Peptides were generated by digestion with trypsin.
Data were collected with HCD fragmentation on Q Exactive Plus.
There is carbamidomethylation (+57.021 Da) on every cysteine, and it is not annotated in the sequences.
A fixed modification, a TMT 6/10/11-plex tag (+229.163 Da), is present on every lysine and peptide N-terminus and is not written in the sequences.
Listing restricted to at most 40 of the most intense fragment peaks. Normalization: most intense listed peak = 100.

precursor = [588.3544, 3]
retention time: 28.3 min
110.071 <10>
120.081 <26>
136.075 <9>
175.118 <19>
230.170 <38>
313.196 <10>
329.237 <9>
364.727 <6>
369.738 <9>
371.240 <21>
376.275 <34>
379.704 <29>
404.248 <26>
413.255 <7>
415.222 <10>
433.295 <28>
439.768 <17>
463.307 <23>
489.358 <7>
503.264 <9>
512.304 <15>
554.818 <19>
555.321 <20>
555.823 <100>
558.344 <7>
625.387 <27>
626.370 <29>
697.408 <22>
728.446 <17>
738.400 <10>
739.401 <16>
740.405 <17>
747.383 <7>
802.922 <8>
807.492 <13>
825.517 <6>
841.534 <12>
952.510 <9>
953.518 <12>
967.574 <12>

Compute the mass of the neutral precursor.
(m/z − 1.00728) × 3 = 1762.041 Da.

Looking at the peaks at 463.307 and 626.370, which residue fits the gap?
Gap 163.063: tyrosine (Y), residue mass 163.063.

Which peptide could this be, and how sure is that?
  GPQLLSAAVAYSK [0.99]

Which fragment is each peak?
- 136.075: imm Y
- 230.170: tag ion
- 376.275: y1
- 463.307: y2
- 512.304: b3
- 625.387: b4
- 626.370: y3
- 697.408: y4
- 807.492: b6-H2O
- 967.574: b8

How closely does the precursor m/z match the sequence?
With a calculated m/z of 588.3538, the error comes to +1.1 ppm.

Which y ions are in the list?
y1, y2, y3 and y4.